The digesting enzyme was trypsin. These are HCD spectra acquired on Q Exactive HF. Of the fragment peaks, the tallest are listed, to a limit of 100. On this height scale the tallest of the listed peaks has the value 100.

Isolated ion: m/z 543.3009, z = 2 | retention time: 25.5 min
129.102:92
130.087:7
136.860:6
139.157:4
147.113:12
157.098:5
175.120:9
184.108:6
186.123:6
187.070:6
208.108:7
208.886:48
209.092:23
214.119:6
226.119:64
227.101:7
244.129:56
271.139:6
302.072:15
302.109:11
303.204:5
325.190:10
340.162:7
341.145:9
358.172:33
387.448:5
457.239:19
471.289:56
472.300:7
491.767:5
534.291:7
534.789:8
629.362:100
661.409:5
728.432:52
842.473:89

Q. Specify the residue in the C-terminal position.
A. Lysine [K].

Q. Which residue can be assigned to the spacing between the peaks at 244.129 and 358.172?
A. Observed difference: 114.043. Matching residue: asparagine (N). Residue mass: 114.043.

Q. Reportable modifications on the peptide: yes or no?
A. No, none to report.

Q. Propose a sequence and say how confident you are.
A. DKNVSAPAGVK 0.99

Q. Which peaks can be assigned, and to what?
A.
129.102,y1-H2O
130.087,y1-NH3
147.113,y1
157.098,internal GV
186.123,internal NV-CO
214.119,internal NV
226.119,b2-H2O
227.101,b2-NH3
244.129,b2
303.204,y3
325.190,internal PAGV
340.162,b3-H2O
341.145,b3-NH3
358.172,b3
457.239,b4
471.289,y5
534.291,parent-H2O++
534.789,parent-NH3++
629.362,y7
728.432,y8
842.473,y9

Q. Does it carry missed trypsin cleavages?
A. 1 in total, after K2.